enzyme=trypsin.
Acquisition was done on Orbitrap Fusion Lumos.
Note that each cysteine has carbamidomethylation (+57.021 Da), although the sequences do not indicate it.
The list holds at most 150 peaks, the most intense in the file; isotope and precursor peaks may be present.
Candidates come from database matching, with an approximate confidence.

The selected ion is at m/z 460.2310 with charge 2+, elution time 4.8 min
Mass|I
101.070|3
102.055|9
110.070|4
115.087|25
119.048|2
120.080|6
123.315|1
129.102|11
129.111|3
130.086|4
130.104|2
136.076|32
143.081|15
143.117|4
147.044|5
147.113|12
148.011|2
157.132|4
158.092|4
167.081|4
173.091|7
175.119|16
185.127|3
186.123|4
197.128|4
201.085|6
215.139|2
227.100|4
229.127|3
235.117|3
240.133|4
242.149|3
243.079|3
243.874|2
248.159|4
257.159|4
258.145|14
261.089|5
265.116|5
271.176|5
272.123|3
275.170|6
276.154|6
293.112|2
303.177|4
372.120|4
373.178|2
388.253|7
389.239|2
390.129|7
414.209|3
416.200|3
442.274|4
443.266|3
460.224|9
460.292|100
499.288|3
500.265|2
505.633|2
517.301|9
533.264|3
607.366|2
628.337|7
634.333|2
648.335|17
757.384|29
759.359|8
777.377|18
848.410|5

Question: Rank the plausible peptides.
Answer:
- AAEMELQK [near certain, 99%]

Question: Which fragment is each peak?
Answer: Q immonium 101.070, E immonium 102.055, a2 115.087, y1-H2O 129.102, y1-NH3 130.086, y1-H2O M+1 130.104, b2 143.081, y1 147.113, y2-H2O 257.159, y2-NH3 258.145, b3 272.123, y2 275.170, internal EME-H2O 372.120, y3 388.253, internal EME 390.129, y7-NH3^2 416.200, y4-H2O 499.288, y4-NH3 500.265, y4 517.301, y5 648.335, y6-H2O 759.359, y6 777.377, y7 848.410

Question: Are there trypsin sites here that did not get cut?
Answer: The peptide contains none.